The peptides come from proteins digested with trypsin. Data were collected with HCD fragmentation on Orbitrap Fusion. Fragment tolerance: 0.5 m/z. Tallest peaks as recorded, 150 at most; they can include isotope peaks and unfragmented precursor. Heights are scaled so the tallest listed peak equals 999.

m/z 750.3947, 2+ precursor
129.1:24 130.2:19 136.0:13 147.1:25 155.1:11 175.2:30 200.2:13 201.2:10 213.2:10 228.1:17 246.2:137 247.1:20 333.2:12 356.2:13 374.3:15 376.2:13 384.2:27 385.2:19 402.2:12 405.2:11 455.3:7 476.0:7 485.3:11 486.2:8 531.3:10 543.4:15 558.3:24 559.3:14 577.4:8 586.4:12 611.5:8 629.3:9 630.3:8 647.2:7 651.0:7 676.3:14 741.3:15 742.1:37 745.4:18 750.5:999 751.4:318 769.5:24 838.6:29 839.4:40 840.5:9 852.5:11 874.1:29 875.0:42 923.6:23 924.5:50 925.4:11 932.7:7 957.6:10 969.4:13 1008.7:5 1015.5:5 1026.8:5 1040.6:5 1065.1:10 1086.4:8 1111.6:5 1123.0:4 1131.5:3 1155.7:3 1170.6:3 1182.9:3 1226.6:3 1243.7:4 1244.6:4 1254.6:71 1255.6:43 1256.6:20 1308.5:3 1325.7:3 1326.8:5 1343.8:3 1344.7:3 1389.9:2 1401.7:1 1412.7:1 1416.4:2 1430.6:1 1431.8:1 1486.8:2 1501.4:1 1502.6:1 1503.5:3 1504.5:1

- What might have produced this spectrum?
  AQERELLEAVDAR (prob. 99%)

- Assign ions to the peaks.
  175.2  y1
200.2  b2
228.1  y2-H2O
246.2  y2
485.3  b4
531.3  y5
651.0  y11^2+
741.3  prec-H2O^2+
969.4  b8
1015.5  y9
1040.6  b9
1111.6  a10
1226.6  a11
1254.6  b11
1255.6  b11 M+1
1325.7  b12

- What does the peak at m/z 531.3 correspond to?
  m/z 531.3, ion y5, the last 5 residues (AVDAR), charge 1+.

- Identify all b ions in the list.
  b2, b4, b8, b9, b11 and b12.

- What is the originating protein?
  Protein PML (PML, P29590), residues 292 to 304.

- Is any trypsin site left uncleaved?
  The chain stayed uncut after R4, which makes 1.